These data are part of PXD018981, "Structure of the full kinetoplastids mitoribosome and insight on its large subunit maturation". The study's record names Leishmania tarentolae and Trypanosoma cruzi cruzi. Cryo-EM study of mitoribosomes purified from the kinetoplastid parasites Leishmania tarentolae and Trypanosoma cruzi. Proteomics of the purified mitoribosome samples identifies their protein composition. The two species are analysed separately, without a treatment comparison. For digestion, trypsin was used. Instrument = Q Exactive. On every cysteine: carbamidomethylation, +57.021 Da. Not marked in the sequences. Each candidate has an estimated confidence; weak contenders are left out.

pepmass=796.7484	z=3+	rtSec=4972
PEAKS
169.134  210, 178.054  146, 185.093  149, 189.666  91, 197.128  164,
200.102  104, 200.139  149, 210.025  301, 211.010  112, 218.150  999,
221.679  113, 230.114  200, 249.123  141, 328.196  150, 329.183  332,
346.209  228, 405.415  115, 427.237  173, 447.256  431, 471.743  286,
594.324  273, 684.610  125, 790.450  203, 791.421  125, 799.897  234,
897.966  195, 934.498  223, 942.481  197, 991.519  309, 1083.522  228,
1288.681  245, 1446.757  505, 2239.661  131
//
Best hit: RSERGQIDSAPSLGGSPVFTQAK (0.90)
Share of listed intensity explained: 81% | Bond coverage: 9 of 22 | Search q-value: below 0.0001 | Stretches of unproven order: R1-D8, S9-A10, P11-L13, G15-S16, P17-V18, A22-K23
Ion assignments: 169.134 is internal PV-CO, 185.093 is internal PS, 197.128 is internal PV, 200.102 is internal QA, 200.139 is y2-H2O, 218.150 is y2, 230.114 is internal TQ, 249.123 is internal FT, 328.196 is y3-H2O, 329.183 is y3-NH3, 346.209 is y3, 447.256 is y4, 471.743 is b8^2+, 594.324 is y5, 790.450 is y7, 799.897 is b16^2+, 897.966 is b18^2+, 934.498 is y9, 942.481 is b8, 991.519 is y10, 1083.522 is b10-NH3, 1288.681 is y13, 1446.757 is y15